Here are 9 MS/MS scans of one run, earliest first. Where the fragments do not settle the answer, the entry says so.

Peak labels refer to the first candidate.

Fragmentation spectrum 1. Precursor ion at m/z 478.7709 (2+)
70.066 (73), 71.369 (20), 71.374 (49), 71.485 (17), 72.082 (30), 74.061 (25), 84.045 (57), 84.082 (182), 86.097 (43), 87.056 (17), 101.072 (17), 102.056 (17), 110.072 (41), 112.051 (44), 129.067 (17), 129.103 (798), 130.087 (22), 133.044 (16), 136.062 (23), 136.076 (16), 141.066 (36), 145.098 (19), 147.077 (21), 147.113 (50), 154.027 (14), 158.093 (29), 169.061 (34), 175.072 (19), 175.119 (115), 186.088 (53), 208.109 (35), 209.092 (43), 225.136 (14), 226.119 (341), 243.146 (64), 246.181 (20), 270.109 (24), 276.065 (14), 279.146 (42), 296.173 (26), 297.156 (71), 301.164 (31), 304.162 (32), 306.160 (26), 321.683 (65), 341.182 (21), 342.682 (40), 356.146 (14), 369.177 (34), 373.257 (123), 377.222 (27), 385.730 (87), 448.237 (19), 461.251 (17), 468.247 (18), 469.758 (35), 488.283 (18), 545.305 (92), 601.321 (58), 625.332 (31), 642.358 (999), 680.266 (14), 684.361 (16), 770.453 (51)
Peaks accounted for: no assignments
Peptide call: unknown
Measured neutral mass: 955.527 Da

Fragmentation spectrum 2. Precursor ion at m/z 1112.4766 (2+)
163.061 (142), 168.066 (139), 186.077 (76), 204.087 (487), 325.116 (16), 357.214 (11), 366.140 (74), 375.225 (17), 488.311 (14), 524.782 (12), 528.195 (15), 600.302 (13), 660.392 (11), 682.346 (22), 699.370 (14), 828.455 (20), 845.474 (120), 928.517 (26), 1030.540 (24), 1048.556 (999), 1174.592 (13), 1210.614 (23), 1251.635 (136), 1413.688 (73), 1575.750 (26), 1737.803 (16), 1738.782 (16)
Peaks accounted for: no assignments
Peptide call: no reliable match
Measured neutral mass: 2222.939 Da

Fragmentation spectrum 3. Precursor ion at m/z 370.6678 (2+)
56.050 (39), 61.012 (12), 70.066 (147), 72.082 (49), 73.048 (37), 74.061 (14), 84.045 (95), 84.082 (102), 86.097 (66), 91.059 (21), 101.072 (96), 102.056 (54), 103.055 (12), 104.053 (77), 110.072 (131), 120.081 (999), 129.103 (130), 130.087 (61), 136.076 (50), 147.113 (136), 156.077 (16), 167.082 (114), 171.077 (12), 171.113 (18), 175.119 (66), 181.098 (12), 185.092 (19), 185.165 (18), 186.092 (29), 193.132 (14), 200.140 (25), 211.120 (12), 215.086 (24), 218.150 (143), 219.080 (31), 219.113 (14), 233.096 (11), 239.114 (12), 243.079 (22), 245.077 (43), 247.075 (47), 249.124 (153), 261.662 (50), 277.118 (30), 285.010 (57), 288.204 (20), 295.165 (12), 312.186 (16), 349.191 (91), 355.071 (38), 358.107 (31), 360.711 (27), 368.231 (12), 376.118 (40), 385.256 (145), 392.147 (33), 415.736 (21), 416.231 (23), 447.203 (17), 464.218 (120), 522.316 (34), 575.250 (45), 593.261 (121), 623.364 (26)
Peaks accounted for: no assignments
Peptide call: no reliable match
Measured neutral mass: 739.321 Da

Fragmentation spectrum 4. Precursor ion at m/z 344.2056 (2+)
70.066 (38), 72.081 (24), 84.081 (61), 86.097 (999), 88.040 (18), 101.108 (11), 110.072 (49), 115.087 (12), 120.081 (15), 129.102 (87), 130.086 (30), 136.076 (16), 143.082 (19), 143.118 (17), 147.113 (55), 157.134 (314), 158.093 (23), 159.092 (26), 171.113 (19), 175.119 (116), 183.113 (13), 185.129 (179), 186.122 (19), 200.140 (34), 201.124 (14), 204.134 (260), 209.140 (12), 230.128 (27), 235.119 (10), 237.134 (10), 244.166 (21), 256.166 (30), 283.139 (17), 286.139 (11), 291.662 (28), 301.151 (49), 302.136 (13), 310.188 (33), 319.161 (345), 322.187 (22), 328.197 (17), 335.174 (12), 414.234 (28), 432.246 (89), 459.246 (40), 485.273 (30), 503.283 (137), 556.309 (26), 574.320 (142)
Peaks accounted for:
147.113,y1
204.134,y2
432.246,y4
503.283,y5
185.129,b2
256.166,b3
129.102,y1-H2O
130.086,y1-NH3
414.234,y4-H2O
485.273,y5-H2O
157.134,a2
143.118,internal-AV-CO
171.113,internal-AV
286.139,internal-VEG
72.081,Imm-V
84.081,Imm-K-NH3
86.097,Imm-L/I
101.108,Imm-K
Peptide call: ALAVEGK (prob. 55%)
Measured neutral mass: 686.397 Da

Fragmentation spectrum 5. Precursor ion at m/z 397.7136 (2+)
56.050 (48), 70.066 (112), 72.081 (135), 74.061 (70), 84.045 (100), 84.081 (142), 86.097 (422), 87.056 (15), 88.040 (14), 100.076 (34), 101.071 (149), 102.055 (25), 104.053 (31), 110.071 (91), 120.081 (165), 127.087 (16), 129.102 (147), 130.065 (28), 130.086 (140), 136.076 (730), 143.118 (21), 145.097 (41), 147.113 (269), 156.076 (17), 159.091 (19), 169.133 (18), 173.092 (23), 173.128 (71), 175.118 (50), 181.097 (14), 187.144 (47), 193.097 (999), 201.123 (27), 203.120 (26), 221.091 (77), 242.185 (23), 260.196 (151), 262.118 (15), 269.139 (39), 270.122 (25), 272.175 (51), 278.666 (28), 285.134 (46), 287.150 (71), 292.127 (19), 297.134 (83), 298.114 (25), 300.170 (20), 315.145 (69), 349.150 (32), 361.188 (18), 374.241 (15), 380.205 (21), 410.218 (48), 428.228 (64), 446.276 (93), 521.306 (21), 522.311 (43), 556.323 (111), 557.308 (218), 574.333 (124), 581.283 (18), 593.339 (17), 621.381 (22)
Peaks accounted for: no assignments
Peptide call: unknown
Measured neutral mass: 793.413 Da

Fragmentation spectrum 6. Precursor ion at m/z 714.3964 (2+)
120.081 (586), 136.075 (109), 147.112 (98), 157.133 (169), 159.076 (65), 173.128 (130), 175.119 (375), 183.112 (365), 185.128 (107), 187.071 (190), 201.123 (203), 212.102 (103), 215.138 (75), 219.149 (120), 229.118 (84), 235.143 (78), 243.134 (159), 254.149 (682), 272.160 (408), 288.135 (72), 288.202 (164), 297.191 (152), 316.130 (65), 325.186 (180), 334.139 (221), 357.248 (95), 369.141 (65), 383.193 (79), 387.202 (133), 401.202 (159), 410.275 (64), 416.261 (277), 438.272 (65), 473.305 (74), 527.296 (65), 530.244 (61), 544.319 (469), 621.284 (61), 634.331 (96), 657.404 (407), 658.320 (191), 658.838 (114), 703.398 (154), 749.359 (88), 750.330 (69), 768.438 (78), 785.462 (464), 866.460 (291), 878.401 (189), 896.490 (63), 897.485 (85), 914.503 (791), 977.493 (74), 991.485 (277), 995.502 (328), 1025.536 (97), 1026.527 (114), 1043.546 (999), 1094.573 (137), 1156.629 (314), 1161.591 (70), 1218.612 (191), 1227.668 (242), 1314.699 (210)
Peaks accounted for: no assignments
Peptide call: no reliable match
Measured neutral mass: 1426.778 Da
A peptide near this m/z would explain some peaks: EGFVEYTEQVVK/2 at m/z 714.36, with y1 147.112, b2 187.071, b3 334.139, y4 473.305, y6 703.398, y7 866.460, y8 995.502, y9 1094.573

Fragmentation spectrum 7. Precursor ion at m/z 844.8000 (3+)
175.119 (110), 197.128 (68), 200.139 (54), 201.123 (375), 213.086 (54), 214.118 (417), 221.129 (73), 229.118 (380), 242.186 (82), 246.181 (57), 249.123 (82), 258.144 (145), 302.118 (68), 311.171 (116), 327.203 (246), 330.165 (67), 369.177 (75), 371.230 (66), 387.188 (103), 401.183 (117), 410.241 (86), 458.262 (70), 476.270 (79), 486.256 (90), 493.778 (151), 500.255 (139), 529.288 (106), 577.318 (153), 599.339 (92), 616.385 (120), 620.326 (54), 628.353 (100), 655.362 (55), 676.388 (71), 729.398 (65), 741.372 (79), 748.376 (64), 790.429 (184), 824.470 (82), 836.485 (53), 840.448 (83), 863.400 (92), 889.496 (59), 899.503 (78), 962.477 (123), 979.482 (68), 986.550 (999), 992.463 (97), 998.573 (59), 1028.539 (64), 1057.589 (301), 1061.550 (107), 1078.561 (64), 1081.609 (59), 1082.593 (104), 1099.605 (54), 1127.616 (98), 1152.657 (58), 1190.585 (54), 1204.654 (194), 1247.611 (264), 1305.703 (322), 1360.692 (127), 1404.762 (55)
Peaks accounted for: no assignments
Peptide call: not identified
Measured neutral mass: 2531.378 Da
A peptide near this m/z would explain some peaks: VNIIGEVVDQGSTDLK/2 at m/z 843.95, with b2 214.118, b3 327.203, y4 476.270, y6 620.326, y9 962.477, y10 1061.550, y11 1190.585, y12 1247.611, y13 1360.692

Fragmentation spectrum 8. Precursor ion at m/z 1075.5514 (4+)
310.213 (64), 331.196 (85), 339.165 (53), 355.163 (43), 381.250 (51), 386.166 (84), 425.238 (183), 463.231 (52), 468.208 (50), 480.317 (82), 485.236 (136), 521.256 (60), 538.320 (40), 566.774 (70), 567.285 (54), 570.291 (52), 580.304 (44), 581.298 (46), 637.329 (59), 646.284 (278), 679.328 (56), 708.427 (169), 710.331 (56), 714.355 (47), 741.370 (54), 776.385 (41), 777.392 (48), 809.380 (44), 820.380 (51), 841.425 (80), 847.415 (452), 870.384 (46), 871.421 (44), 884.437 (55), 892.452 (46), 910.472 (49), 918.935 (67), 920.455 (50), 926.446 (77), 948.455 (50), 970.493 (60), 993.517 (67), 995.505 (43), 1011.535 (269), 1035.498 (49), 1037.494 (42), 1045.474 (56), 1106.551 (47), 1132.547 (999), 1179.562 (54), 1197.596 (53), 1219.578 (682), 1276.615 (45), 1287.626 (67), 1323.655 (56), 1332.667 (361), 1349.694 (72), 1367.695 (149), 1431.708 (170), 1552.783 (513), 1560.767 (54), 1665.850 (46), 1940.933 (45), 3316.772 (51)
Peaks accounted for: no assignments
Peptide call: no peptide assigned
Measured neutral mass: 4298.176 Da

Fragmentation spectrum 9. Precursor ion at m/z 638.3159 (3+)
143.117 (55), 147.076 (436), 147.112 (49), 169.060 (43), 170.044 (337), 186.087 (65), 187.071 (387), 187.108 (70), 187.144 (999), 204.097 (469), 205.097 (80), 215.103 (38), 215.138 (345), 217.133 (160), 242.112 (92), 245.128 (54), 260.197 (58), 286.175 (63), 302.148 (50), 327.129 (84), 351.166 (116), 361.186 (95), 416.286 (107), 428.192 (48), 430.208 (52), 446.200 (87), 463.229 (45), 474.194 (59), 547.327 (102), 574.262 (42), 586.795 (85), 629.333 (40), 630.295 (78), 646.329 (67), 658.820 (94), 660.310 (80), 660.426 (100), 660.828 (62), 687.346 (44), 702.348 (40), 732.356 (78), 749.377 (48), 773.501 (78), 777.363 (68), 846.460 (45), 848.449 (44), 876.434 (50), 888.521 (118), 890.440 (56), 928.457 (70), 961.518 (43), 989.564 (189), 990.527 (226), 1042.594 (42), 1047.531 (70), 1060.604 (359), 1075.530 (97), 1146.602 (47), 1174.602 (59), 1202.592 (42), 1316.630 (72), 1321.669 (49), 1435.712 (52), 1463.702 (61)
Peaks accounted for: no assignments
Peptide call: no reliable match
Measured neutral mass: 1911.926 Da
A peptide near this m/z would explain some peaks: TLATDILMGVLK/2 at m/z 637.87, with y1 147.112, b2 215.138, y2 260.197, b3 286.175, y4 416.286, y5 547.327, y7 773.501, y8 888.521, y9 989.564, y10 1060.604

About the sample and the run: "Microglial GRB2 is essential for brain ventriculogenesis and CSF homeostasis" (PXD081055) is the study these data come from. Species of origin: Mus musculus. Conditions of this sample: material: whole brain; genotype: wild type (Grb2 fl/fl control). Digest: trypsin. Fragmentation by HCD; spectra measured on Q Exactive Plus.